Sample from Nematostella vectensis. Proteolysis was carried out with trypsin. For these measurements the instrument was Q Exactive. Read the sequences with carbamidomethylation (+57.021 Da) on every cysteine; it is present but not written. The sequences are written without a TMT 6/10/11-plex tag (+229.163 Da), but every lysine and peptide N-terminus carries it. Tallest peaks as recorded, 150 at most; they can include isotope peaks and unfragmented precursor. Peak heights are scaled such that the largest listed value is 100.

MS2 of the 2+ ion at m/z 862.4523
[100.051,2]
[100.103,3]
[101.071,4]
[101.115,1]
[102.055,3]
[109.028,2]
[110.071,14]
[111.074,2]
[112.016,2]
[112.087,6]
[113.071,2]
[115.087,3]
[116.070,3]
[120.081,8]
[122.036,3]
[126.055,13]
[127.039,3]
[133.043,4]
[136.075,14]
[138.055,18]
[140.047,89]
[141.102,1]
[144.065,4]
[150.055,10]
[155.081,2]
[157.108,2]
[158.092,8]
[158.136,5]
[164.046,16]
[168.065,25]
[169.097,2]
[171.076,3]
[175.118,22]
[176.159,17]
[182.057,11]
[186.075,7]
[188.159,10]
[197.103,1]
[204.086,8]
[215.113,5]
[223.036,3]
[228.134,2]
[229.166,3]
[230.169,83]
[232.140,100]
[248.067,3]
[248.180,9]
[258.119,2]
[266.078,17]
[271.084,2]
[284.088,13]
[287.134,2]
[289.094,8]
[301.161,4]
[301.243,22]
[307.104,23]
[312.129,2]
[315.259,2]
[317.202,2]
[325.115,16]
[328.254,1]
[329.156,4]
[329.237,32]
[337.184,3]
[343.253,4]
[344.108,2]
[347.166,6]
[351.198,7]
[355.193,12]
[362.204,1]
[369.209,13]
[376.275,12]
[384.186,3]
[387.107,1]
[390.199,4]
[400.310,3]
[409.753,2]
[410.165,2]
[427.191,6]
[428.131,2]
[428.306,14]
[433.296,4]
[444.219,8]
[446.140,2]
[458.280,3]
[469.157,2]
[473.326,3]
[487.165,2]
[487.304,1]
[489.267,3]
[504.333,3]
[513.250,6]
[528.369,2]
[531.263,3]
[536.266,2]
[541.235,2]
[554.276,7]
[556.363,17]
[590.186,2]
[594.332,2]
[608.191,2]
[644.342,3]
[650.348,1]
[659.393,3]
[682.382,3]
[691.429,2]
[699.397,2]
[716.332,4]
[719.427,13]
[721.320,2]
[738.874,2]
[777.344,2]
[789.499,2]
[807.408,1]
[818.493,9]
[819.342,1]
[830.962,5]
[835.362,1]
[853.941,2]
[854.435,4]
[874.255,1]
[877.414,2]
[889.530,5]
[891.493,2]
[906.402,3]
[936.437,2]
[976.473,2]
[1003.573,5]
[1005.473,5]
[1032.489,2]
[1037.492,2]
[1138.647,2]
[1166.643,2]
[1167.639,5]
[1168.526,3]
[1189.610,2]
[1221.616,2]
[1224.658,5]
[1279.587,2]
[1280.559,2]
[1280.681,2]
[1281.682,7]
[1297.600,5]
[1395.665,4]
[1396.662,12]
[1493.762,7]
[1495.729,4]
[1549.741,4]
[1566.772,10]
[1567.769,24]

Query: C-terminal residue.
That is arginine (R).

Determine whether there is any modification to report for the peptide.
Yes, this peptide has deamidation on N11.

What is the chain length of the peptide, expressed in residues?
Residues: 13.

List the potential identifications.
VVQYVANYNPN[+0.9840]GR (99%)

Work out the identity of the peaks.
175.118 = y(1), 232.140 = y(2), 347.166 = y(3), 444.219 = y(4), 721.320 = y(6), 835.362 = y(7), 906.402 = y(8), 1005.473 = y(9), 1168.526 = y(10), 1395.665 = y(12), 329.237 = b(1), 428.306 = b(2), 556.363 = b(3), 719.427 = b(4), 818.493 = b(5), 889.530 = b(6), 1003.573 = b(7), 1166.643 = b(8), 1280.681 = b(9), 157.108 = y(1)-18, 158.092 = y(1)-17, 215.113 = y(2)-17, 329.156 = y(3)-18, 427.191 = y(4)-17, 541.235 = y(5)-17, 301.243 = a(1), 400.310 = a(2), 528.369 = a(3), 691.429 = a(4), 1138.647 = a(8), 853.941 = precursor-17^2, 101.071 = immonium Q, 112.087 = immonium R-17, 136.075 = immonium Y, 230.169 = whole tag

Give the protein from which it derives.
Aminopeptidase (NEMVEDRAFT_v1g179195, A7RL33), residues 848 to 860.